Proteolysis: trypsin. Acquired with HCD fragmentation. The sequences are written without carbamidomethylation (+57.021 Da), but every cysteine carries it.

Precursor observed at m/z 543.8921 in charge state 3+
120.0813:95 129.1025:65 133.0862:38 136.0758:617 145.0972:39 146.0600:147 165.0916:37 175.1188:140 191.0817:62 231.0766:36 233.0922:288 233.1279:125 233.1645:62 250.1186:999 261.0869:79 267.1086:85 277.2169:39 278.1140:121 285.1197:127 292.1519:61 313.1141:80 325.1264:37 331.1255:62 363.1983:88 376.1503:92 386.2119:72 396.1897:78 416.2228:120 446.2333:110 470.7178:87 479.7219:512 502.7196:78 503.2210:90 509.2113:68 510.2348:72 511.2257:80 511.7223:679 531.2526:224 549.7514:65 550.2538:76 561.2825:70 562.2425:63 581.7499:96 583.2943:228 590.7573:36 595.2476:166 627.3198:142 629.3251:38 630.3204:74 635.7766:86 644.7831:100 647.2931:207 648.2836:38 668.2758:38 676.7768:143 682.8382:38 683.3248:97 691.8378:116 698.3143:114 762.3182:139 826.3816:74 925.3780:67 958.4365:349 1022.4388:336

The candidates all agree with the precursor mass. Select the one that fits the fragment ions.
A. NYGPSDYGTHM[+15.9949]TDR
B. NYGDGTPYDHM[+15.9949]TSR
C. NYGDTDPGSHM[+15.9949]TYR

Candidate B.

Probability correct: 99%
What each peak is: 136.0758 -> imm(Y); 175.1188 -> y1; 250.1186 -> a2; 261.0869 -> b2-NH3; 278.1140 -> b2; 331.1255 -> int GDGT; 363.1983 -> y3; 376.1503 -> int PYD; 446.2333 -> y4-CH4SO; 479.7219 -> y8-CH4SO++; 502.7196 -> y8-H2O++; 503.2210 -> y8-H2O++ isotope; 510.2348 -> y4; 511.7223 -> y8++; 562.2425 -> y9++; 581.7499 -> y10-H2O++; 583.2943 -> y5-CH4SO; 590.7573 -> y10++; 644.7831 -> y12-CH4SO++; 647.2931 -> y5; 668.2758 -> y12-NH3++; 676.7768 -> y12++; 762.3182 -> y6; 925.3780 -> y7; 958.4365 -> y8-CH4SO; 1022.4388 -> y8